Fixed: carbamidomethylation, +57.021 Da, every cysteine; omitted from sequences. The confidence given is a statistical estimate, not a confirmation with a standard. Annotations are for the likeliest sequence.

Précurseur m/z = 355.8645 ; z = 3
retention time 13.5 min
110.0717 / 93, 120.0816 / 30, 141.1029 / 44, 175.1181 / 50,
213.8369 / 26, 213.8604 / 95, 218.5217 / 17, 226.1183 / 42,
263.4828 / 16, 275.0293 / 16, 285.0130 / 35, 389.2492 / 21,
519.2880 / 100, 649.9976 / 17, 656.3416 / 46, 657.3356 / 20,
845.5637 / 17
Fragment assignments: 175.1181: y(1) +R, 519.2880: y(5), 656.3416: y(6) +H, 226.1183: b(3) +APG, 141.1029: a(2), 110.0717: immonium H
Putative peptide: APGAIHGTSVR [fairly high, 90%]
Modified residues: none; Chemical formula: C45H76N16O14; Calculated mass: 1064.5727 Da; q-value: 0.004; Neutral mass: 1064.572 Da; Residues whose order the peaks leave open: A1-G3, A4-I5, G7-V10

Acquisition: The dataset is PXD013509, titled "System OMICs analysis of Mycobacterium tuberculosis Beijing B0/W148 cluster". The sample material stems from Mycobacterium tuberculosis. Experimental condition: material: cells; medium: Middlebrook 7H9 with OADC; extract: whole-cell lysate, in-gel trypsin digest. The digesting enzyme was trypsin. The instrument used was Q Exactive.